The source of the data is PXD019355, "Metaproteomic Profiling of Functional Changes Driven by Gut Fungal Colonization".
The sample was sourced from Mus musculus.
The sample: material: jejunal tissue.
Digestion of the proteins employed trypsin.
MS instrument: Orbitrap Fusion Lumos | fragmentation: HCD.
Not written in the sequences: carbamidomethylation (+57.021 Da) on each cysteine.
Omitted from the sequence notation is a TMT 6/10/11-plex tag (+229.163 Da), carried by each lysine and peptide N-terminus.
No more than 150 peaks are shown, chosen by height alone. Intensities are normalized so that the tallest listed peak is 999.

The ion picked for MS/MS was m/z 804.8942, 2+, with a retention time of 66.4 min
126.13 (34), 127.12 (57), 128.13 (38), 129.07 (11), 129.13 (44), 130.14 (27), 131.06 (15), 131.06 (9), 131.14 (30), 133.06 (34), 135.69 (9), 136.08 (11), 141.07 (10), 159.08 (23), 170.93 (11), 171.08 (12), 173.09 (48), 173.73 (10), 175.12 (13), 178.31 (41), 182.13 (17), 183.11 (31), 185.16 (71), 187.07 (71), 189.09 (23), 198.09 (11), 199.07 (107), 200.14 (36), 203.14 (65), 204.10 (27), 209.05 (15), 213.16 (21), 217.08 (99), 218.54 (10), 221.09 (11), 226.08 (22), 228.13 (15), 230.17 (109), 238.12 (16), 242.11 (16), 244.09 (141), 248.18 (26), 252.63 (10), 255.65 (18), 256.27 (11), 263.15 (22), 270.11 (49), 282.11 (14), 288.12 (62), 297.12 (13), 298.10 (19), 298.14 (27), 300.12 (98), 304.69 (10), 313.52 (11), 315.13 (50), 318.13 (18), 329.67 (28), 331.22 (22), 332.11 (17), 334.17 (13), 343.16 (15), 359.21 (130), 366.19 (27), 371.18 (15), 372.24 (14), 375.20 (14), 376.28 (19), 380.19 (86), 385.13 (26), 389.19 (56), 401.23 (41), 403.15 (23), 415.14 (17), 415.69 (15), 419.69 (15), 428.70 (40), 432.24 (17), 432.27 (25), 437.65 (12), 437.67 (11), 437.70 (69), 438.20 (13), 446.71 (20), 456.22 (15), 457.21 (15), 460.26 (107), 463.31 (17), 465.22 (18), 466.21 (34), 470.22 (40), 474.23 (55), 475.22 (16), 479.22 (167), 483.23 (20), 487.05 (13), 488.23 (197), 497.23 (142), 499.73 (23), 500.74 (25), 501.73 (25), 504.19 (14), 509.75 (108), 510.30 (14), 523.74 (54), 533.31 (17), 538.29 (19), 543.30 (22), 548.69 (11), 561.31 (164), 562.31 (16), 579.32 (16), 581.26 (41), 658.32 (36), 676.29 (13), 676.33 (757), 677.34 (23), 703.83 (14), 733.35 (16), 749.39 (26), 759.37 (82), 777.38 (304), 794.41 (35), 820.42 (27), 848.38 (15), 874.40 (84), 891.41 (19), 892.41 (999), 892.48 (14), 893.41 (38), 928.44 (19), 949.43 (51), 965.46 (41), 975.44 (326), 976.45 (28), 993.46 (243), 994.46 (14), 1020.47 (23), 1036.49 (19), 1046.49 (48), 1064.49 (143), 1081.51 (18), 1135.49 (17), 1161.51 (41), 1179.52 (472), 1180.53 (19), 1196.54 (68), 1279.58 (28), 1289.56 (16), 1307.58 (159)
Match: ETTDTDTADQVIA - 99%
Chemical formula: C63[13C]4H110N15[15N]O29 | Calculated monoisotopic mass: 1607.7729 Da | Precursor error: +0.6 ppm | Bond coverage: 11 of 12 | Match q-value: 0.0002 | Neutral mass: 1607.774 Da | Specificity: one end was not made by the enzyme | Residues whose order the peaks leave open: I12-A13
Fragment annotation:
mz,ion
126.13,reporter
127.12,reporter
128.13,reporter
129.13,reporter
130.14,reporter
131.14,reporter
159.08,int(AD-CO)
173.09,int(TA)
185.16,int(VI-CO)
187.07,int(AD)
189.09,int(TD-CO)
199.07,int(TD-H2O)
200.14,int(QV-CO)
203.14,y2
213.16,int(VI)
217.08,int(TD)
228.13,int(QV)
230.17,whole tag
244.09,int(DQ)
270.11,int(DTA-H2O)
288.12,int(DTA)
300.12,int(TTD-H2O)
315.13,int(ADQ)
318.13,int(TTD)
331.22,a1
332.11,int(DTD)
343.16,int(DQV)
359.21,b1
403.15,int(DTAD)
432.27,a2
460.26,b2
533.31,a3
543.30,b3-H2O
561.31,b3
562.31,b3+i
658.32,b4-H2O
676.33,b4
677.34,b4+i
749.39,a5
759.37,b5-H2O
777.38,b5
874.40,b6-H2O
892.41,b6
893.41,b6+i
965.46,a7
975.44,b7-H2O
976.45,b7-H2O+i
993.46,b7
994.46,b7+i
1036.49,a8
1046.49,b8-H2O
1064.49,b8
1161.51,b9-H2O
1179.52,b9
1180.53,b9+i
1279.58,a10
1289.56,b10-H2O
1307.58,b10